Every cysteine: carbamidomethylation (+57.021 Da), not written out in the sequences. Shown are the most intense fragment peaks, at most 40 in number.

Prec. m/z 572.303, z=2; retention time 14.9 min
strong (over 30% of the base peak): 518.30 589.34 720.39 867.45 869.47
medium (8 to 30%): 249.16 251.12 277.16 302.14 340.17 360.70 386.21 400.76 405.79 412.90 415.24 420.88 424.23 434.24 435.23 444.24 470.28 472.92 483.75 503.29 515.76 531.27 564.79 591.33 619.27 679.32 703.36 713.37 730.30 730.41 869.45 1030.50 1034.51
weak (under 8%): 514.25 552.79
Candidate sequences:
* IYFMAGASRK [high]
Mods: none
Monoisotopic mass: 1142.5906 Da
Explained intensity: 43%
Backbone bonds with an ion: 5 of 9
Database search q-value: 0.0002
Neutral mass: 1142.591 Da
Residues the ladder does not order: G6-K10
Annotation:
518.30  y5
589.34  y6
720.39  y7
867.45  y8
1030.50  y9
515.76  y9++
277.16  b2
424.23  b3
703.36  y7-NH3
249.16  a2

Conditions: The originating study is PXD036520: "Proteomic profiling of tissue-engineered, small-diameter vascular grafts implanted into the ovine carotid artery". Biological source: Ovis aries. Proteins were proteolysed with trypsin. MS used: timsTOF Pro.